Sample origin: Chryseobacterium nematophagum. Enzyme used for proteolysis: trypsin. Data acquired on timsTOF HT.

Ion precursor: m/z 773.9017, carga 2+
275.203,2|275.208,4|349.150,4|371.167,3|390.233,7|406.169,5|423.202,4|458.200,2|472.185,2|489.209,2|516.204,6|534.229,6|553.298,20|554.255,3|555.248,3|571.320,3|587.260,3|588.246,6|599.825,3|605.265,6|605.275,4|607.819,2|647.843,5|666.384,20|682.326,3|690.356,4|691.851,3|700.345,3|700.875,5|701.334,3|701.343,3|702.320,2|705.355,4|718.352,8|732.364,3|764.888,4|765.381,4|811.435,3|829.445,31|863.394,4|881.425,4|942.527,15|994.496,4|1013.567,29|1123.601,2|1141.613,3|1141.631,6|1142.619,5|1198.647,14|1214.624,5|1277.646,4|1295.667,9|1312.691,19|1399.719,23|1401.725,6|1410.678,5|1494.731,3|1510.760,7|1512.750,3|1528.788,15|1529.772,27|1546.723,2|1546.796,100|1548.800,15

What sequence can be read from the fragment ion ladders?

Neutral precursor mass: 1545.789 Da, from m/z 773.9017 at charge 2+.

The y ladder begins at 19.018 (water plus a proton) and is read from the C-terminus:
y2 275.208: +256.190 = tentatively K + K
y3 390.233: +115.025 = D
y4 553.298: +163.065 = Y
y5 666.384: +113.086 = L/I
y6 829.445: +163.061 = Y
y7 942.527: +113.082 = L/I
y8 1013.567: +71.040 = A
y9 1141.631: +128.064 = Q
y10 1198.647: +57.016 = G
y11 1312.691: +114.044 = N
y12 1399.719: +87.028 = S
Last y -> MH+ (whole peptide): 147.08 = F

The b series goes from the N-terminus, and its starting value is a proton (1.007):
b? 349.150: +348.143 = an open gap
b? 406.169: +57.019 = G
b? 534.229: +128.060 = Q
b? 605.265: +71.036 = A
b? 718.352: +113.087 = L/I
b? 881.425: +163.073 = Y
b? 994.496: +113.071 = L/I

From these steps alone: FSNGQALYLYD<gap 256.190>. Read L as L or I.

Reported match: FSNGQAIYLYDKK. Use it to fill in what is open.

KK accounts for the 256.190 gap (calc. 256.190).
The whole peptide comes to 1545.783 Da, against 1545.789 measured.

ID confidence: 99%
Interpreted peaks:
m/z 1546.80: p
m/z 829.45: y6
m/z 1013.57: y8
m/z 1399.72: y12
m/z 553.30: y4
m/z 666.38: y5
m/z 1312.69: y11
m/z 942.53: y7
m/z 1198.65: y10
m/z 1295.67: y11-NH3
m/z 718.35: b7
m/z 390.23: y3
m/z 1141.63: y9
m/z 605.27: b6
m/z 588.25: b6-NH3
m/z 534.23: b5
m/z 406.17: b4
m/z 647.84: y11-H2O++
m/z 881.43: b8
m/z 994.50: b9
m/z 275.21: y2
m/z 349.15: b3
m/z 765.38: p-NH3++
m/z 863.39: b8-H2O
m/z 690.36: a7
m/z 764.89: p-H2O++
m/z 587.26: b6-H2O
m/z 599.83: y10++
m/z 555.25: internal-YLYD
m/z 811.44: y6-H2O
m/z 701.33: b7-NH3
m/z 571.32: y9++
m/z 371.17: internal-NGQA
m/z 700.35: b7-H2O
m/z 1123.60: y9-H2O